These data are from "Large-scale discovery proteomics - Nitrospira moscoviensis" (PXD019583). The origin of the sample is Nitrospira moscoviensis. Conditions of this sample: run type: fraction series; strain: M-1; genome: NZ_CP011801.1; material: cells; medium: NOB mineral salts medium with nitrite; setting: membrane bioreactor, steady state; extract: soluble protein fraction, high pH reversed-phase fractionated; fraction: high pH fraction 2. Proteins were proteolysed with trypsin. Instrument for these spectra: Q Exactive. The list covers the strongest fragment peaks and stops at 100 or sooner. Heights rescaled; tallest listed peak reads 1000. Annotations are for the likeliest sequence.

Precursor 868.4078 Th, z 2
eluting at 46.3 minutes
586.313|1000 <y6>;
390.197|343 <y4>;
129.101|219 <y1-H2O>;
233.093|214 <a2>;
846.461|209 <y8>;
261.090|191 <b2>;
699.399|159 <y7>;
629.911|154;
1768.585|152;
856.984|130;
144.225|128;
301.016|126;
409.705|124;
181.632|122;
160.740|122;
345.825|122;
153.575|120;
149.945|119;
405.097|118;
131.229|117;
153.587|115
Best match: MEEDEKQFLPVGGEK
ID confidence: 90%
Could also be: nothing close
Mods: none
Molecular formula: C75H118N18O27S
Mass error: -7.1 ppm
Intensity explained: 57%
Cleavages seen: 5 of 14
From protein: Phosphoenolpyruvate mutase (pepM, A0A0K2G853)
Residues: 281-295
Observed mass: 1734.801 Da
Residues whose order the peaks leave open: M1-E2, E3-Q7, P10-V11, G12-K15